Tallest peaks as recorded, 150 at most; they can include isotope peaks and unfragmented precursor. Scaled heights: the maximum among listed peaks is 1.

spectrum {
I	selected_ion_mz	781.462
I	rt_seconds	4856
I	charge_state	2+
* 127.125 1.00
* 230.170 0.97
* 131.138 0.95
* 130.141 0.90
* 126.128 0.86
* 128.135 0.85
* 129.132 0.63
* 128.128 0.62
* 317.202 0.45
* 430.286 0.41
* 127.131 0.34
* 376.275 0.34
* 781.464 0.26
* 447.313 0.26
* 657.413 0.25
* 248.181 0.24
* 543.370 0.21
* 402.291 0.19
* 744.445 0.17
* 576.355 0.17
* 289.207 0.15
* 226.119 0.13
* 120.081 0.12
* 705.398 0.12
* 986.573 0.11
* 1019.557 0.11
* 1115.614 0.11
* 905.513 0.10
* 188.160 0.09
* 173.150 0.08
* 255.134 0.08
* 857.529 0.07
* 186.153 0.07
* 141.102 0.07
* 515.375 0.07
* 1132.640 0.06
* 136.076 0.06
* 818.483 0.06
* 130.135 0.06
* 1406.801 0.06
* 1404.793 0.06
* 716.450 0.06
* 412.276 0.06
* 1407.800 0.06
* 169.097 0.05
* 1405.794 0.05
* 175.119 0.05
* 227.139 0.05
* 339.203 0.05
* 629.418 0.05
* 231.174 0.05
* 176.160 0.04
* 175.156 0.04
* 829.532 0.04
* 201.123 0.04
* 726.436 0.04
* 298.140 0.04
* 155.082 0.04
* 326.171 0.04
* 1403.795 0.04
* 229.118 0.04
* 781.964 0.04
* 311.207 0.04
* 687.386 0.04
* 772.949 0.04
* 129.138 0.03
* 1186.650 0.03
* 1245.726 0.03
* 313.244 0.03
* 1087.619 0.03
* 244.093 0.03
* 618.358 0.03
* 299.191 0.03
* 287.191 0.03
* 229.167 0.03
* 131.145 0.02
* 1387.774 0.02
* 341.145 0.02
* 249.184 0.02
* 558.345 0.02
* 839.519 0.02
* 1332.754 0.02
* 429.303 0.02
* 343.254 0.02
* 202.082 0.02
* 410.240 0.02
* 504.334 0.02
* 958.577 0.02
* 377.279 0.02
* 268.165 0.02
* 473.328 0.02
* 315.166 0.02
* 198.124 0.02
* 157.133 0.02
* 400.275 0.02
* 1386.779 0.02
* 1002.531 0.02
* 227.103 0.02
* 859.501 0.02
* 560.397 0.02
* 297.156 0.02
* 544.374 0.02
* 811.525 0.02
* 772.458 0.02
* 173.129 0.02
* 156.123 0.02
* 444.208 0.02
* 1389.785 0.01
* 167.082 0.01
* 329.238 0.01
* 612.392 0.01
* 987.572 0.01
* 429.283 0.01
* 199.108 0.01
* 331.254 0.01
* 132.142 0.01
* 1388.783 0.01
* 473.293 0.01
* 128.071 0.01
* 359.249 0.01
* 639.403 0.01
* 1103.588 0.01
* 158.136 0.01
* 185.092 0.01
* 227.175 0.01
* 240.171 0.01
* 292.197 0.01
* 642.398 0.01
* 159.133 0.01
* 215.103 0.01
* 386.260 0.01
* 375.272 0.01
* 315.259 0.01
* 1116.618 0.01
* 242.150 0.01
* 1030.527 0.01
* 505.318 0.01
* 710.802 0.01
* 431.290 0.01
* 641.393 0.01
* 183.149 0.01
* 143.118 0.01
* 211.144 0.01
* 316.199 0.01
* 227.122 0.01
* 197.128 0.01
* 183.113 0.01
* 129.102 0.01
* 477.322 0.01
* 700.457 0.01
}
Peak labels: 376.275 y1; 447.313 y2; 576.355 y3; 705.398 y4; 818.483 y5; 905.513 y6; 1019.557 y7; 1132.640 y8; 1245.726 y9; 317.202 b1; 430.286 b2; 543.370 b3; 657.413 b4; 744.445 b5; 857.529 b6; 986.573 b7; 1115.614 b8; 1186.650 b9; 359.249 y1-NH3; 429.303 y2-H2O; 558.345 y3-H2O; 687.386 y4-H2O; 1002.531 y7-NH3; 412.276 b2-H2O; 639.403 b4-H2O; 726.436 b5-H2O; 839.519 b6-H2O; 289.207 a1; 402.291 a2; 515.375 a3; 629.418 a4; 716.450 a5; 829.532 a6; 958.577 a7; 1087.619 a8; 772.458 prec-H2O(2+); 772.949 prec-NH3(2+); 781.464 prec(2+); 173.129 int SL-CO; 183.113 int SL-H2O; 201.123 int SL; 202.082 int NS; 227.175 int LL; 297.156 int LNS-H2O; 315.166 int LNS; 444.208 int NSLE; 230.170 cleaved tag; 126.128 reporter ion; 127.125 reporter ion; 127.131 reporter ion; 128.128 reporter ion; 128.135 reporter ion; 129.132 reporter ion; 129.138 reporter ion; 130.135 reporter ion; 130.141 reporter ion; 131.138 reporter ion; 131.145 reporter ion; 132.142 reporter ion M+1; 231.174 cleaved tag M+1; 377.279 y1 M+1; 431.290 b2 M+1; 544.374 b3 M+1; 781.964 prec(2+) M+1; 987.572 b7 M+1; 1116.618 b8 M+1
Matches:
- [TMT6plex]-SLLNSLEEAK[TMT6plex], 99%
Mods: a TMT 6/10/11-plex tag on the N-terminus and a TMT 6/10/11-plex tag on K10
Formula: C63[13C]8H122N14[15N]2O22
Share of listed intensity explained: 82%
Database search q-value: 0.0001
Organism: Mus musculus
Observed mass: 1560.909 Da

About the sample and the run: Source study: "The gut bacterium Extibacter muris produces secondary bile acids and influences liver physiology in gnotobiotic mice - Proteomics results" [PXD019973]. The sample originates from Mus musculus. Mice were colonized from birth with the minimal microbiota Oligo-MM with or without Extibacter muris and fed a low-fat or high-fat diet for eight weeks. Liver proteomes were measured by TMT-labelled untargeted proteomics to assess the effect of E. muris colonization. Cleavage enzyme: trypsin. Instrument of acquisition: Q Exactive HF.